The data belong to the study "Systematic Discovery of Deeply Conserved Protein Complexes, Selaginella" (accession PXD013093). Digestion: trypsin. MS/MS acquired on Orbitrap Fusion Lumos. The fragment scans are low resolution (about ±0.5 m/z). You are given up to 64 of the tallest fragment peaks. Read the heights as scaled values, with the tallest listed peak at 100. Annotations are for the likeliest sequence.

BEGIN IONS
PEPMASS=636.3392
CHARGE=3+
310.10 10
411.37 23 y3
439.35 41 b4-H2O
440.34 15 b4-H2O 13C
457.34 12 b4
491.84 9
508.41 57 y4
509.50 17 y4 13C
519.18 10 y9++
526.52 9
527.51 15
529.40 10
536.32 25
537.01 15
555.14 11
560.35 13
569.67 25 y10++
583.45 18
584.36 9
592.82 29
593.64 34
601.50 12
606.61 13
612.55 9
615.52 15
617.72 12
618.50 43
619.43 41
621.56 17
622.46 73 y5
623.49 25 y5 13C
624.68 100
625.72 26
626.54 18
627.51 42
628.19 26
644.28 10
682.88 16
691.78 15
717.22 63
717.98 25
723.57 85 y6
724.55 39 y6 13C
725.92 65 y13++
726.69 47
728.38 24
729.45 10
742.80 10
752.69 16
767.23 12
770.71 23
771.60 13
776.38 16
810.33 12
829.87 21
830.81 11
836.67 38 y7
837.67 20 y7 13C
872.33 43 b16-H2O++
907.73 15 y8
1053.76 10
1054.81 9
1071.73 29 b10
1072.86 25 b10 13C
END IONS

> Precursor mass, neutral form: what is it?
The m/z less the proton mass (1.00728), all multiplied by 3, is 1905.996 Da.

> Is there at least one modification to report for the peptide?
No reportable modification.

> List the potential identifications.
EDLVSLITEALTNPTYK (confidence 99%)

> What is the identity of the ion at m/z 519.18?
mz=519.18; ion=y9++; description=the last 9 residues (EALTNPTYK), charge 2+

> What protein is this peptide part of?
DUF1731 domain-containing protein (SELMODRAFT_270068, D8TDF1), residues 252 to 268.